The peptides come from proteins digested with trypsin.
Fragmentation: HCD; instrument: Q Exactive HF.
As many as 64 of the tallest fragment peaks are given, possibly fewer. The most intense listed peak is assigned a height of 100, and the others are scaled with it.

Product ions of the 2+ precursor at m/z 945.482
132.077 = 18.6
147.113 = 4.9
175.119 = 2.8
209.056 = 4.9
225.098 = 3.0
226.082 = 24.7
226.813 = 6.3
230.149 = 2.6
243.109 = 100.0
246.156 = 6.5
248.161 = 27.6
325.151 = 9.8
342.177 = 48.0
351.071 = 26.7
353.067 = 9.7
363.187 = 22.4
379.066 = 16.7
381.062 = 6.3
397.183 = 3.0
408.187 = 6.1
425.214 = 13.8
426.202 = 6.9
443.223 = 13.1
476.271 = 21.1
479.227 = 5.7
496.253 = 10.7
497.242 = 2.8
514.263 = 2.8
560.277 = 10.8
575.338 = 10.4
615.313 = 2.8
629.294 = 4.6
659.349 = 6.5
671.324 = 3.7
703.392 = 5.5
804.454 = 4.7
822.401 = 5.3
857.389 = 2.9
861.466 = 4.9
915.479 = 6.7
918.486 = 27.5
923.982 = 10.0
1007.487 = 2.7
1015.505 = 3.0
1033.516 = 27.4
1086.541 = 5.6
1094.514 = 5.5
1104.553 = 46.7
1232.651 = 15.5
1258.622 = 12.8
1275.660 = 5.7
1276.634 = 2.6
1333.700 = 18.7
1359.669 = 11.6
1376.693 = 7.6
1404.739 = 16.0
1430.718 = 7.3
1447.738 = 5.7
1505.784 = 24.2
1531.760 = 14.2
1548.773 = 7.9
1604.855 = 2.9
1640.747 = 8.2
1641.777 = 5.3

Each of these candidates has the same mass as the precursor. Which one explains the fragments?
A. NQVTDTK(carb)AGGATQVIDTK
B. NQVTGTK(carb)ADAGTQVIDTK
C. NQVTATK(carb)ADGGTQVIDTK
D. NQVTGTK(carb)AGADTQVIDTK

Final answer: C, NQVTATK(carb)ADGGTQVIDTK. Matching the b and y ions to the spectrum gives 12 for A, 13 for B, 20 for C and 12 for D.

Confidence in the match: very likely, 90%
Peak labels:
147.113: y1
225.098: b2-18
226.082: b2-17
230.149: y2-18
243.109: b2
248.161: y2
325.151: b3-17
342.177: b3
363.187: y3
425.214: b4-18
426.202: b4-17
443.223: b4
476.271: y4
496.253: b5-18
497.242: b5-17
514.263: b5
575.338: y5
615.313: b6
703.392: y6
804.454: y7
861.466: y8
918.486: y9
1015.505: y10-18
1033.516: y10
1086.541: y11-18
1104.553: y11
1258.622: y12-17
1275.660: y12
1359.669: y13-17
1376.693: y13
1430.718: y14-17
1447.738: y14
1531.760: y15-17
1548.773: y15